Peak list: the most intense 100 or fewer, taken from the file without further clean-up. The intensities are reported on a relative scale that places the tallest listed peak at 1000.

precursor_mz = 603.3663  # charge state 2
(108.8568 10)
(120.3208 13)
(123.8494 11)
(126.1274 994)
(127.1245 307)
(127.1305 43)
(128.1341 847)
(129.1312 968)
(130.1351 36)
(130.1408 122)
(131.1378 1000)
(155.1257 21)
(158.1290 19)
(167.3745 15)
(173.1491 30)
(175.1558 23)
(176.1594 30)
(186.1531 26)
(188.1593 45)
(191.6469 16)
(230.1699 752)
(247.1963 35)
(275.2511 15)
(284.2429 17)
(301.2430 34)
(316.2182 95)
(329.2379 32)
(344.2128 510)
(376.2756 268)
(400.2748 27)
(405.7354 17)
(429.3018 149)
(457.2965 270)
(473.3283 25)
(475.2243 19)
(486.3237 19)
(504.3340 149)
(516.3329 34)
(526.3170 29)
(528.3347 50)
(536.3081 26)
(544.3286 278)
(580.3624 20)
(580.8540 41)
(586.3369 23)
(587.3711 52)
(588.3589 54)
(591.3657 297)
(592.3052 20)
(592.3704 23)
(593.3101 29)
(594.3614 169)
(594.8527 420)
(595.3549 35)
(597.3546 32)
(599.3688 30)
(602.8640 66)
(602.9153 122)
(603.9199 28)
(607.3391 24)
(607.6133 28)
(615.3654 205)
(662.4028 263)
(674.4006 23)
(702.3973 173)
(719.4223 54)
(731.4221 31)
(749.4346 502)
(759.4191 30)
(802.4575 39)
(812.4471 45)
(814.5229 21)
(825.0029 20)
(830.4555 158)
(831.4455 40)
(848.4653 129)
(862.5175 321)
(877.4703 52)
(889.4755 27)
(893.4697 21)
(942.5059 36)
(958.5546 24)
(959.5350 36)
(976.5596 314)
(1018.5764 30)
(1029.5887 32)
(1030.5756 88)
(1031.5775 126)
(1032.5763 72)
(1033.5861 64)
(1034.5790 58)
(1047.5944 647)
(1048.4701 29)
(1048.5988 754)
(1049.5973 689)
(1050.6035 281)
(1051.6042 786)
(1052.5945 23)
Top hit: (tmt)-NLSASQK(tmt), 99%
Calculated monoisotopic mass: 1204.7181 Da | Share of listed intensity explained: 64% | Backbone bonds with an ion: 6 of 6 | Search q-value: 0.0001 | Taxon: Felis catus | Order not shown by the fragments: none
Fragment ions: [(126.1274, "reporter ion"), (127.1245, "reporter ion"), (127.1305, "reporter ion"), (128.1341, "reporter ion"), (129.1312, "reporter ion"), (130.1351, "reporter ion"), (130.1408, "reporter ion"), (131.1378, "reporter ion"), (230.1699, "cleaved tag"), (316.2182, "a1"), (344.2128, "b1"), (376.2756, "y1"), (429.3018, "a2"), (457.2965, "b2"), (486.3237, "y2-H2O"), (504.3340, "y2"), (516.3329, "a3"), (526.3170, "b3-H2O"), (544.3286, "b3"), (587.3711, "a4"), (591.3657, "y3"), (592.3704, "y3 13C"), (594.3614, "precursor-H2O++"), (594.8527, "precursor-NH3++"), (595.3549, "precursor-NH3++ 13C"), (597.3546, "b4-H2O"), (615.3654, "b4"), (662.4028, "y4"), (674.4006, "a5"), (702.3973, "b5"), (731.4221, "y5-H2O"), (749.4346, "y5"), (802.4575, "a6"), (812.4471, "b6-H2O"), (830.4555, "b6"), (862.5175, "y6")]

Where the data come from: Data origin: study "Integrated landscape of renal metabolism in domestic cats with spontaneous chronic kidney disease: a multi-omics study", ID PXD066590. Sample origin: Felis catus. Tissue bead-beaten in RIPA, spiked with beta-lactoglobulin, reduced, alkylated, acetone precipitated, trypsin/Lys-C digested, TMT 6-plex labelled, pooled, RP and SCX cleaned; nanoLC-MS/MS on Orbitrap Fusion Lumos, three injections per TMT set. The sample: material: kidney medulla. Digestion was done with trypsin. Mass spectrometer used: Orbitrap Fusion Lumos.